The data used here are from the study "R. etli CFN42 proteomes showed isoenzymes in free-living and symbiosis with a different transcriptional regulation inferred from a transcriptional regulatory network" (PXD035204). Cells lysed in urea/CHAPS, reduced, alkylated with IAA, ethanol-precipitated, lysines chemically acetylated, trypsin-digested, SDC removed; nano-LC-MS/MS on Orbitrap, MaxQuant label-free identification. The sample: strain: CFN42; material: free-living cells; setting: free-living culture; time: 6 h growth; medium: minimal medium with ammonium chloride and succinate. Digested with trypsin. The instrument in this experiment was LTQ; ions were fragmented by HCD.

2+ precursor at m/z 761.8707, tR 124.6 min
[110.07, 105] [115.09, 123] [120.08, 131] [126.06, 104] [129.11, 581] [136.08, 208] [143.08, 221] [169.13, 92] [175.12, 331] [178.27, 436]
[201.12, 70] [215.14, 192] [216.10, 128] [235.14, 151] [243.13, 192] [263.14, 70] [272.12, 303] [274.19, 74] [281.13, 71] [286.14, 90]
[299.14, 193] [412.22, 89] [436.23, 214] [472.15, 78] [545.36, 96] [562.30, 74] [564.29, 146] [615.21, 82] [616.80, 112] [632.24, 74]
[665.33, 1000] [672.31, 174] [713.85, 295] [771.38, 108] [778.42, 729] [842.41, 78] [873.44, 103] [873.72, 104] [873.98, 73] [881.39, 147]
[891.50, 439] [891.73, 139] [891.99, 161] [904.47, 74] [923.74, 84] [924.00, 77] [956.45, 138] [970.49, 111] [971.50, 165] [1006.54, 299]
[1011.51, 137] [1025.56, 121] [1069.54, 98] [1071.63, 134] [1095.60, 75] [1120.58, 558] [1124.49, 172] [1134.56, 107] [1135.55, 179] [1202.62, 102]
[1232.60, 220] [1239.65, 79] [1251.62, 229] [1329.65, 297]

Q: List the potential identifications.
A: AAEMNDILTQGGFR (99%)

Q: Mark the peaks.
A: y_1 at 175.12; y_4 at 436.23; y_5 at 564.29; y_6 at 665.33; y_7 at 778.42; y_8 at 891.50; y_9 at 1006.54; y_10 at 1120.58; y_11 at 1251.62; b_2 at 143.08; b_3 at 272.12; b_6 at 632.24; b_6-NH3 at 615.21; a_2 at 115.09; LT internal at 215.14; imm(F) at 120.08
Probably co-isolated: IEETLENGSAGLLNAVSGTHDR, 3+, precursor 761.71. Ions: b_2 at 243.13; y_6 at 672.31; y_7 at 771.38; y_8 at 842.41; y_9 at 956.45; y_10 at 1069.54; y_12 at 1239.65